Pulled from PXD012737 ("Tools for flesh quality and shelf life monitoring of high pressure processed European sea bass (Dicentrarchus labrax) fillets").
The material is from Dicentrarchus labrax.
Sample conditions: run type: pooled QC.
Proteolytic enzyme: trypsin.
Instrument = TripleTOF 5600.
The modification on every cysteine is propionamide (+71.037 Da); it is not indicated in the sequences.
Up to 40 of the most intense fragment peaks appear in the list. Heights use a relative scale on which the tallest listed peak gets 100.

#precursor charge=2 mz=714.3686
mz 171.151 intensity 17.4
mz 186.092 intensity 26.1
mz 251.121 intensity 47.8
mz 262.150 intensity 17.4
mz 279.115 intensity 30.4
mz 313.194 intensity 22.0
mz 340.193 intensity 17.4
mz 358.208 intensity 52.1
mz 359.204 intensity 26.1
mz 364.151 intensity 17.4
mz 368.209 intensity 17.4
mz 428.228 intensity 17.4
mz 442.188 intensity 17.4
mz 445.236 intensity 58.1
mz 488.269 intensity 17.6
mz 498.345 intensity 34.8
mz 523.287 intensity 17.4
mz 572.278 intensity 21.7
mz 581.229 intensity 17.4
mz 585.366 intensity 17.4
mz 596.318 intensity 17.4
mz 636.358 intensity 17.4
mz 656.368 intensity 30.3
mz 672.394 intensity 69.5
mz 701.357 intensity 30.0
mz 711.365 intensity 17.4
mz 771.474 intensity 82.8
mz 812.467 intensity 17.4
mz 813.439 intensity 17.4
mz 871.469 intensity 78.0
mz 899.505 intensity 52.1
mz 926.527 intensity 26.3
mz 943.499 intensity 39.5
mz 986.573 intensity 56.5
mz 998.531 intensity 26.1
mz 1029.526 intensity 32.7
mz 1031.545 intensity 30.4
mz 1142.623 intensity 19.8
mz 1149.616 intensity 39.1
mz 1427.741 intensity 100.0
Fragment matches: 498.345 -> y4, 585.366 -> y5 +S, 672.394 -> y6 +S, 771.474 -> y7 +V, 986.573 -> y9 +SQ, 1149.616 -> y10 +Y, 279.115 -> b2 +MF, 442.188 -> b3 +Y, 251.121 -> a2, 1427.741 -> p
Proposed sequence: MFYSQVSSPLLR (confidence 99%)
PTMs: none
Elemental formula: C65H102N16O18S
Backbone bonds with an ion: 6 of 11
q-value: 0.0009
Organism: Dicentrarchus labrax
Measured neutral mass: 1426.723 Da
Order not shown by the fragments: M1-F2, S4-Q5, P9-R12